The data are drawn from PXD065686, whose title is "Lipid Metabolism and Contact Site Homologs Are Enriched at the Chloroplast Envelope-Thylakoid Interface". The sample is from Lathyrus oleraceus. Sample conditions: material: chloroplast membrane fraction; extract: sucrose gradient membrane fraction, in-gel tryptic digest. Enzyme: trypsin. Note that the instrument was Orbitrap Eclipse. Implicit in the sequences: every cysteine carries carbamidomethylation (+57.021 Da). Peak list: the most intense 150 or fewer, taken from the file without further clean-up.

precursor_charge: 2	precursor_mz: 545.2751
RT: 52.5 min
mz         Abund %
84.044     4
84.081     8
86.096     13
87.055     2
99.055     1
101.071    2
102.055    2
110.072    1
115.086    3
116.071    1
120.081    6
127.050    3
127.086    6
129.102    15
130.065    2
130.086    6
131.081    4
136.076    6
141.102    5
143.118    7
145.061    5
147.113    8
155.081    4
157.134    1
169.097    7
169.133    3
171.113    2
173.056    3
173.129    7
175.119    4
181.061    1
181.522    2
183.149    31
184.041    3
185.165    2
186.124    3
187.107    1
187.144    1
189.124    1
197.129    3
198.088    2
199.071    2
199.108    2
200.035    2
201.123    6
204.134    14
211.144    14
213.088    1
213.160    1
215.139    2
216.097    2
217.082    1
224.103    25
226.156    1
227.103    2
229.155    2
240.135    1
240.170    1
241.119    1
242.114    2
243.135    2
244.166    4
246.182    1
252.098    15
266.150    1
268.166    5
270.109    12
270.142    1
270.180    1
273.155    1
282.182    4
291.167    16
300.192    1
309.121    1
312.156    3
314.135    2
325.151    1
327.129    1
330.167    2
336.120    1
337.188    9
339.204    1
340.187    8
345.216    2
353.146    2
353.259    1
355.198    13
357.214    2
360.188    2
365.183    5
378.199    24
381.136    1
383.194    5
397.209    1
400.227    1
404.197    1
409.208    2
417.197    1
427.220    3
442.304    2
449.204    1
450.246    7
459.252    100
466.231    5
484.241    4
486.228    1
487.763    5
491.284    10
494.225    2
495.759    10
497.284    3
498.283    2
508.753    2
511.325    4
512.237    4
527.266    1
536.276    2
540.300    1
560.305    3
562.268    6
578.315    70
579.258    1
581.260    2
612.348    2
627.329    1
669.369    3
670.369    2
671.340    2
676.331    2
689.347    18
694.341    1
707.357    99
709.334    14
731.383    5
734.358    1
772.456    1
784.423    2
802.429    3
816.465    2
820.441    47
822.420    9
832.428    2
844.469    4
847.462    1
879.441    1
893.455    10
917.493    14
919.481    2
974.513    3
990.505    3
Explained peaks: y1 +K = 147.11, y2 +G = 204.13, y3 +S = 291.17, y4 +S = 378.20, y5 +L = 491.28, y6 +S = 578.32, y7 +E = 707.36, y8 +L = 820.44, y9 +P = 917.49, y9^2 = 459.25, y10 +G = 974.51, y10^2 = 487.76, b2 +N[Deamidated]G = 173.06, b3 +P = 270.11, b4 +L = 383.19, b5 +E = 512.24, y1-18 = 129.10, y1-17 = 130.09, y2-18 = 186.12, y2-17 = 187.11, y3-18 = 273.16, y4-18 = 360.19, y6-18 = 560.31, y7-18 = 689.35, y8-18 = 802.43, y9-18^2 = 450.25, b3-18 = 252.10, b4-18 = 365.18, b5-18 = 494.23, b6-18 = 581.26, b7-18 = 694.34, a2 = 145.06, a3 = 242.11, a4 = 355.20, a5 = 484.24, precursor-18^2 = 536.28, internal GP-28 = 127.09, internal GP = 155.08, internal SL-28 = 173.13, internal PL-28 = 183.15, internal ES-18 = 199.07, internal SL = 201.12, internal PL = 211.14, internal LE-28 = 215.14, internal ES = 217.08, internal LE = 243.14, internal GPL = 268.17, internal LES-18 = 312.16, internal LES = 330.17, internal PLE = 340.19, internal GPLE = 397.21, internal ESLS = 417.20, internal PLES = 427.22, internal PLESL = 540.30, immonium E-18 = 84.04, immonium K-17 = 84.08, immonium L/I = 86.10, immonium E = 102.06
Sequence: N[Deamidated]GPLESLSSGK [very high]
Molecular formula: C45H76N12O19
Mass error: +0.6 ppm
From protein: Rho termination factor-like N-terminal domain-containing protein (KIW84_061499, A0A9D5A4I8)
Precursor neutral mass: 1088.536 Da
Residues whose order the peaks leave open: none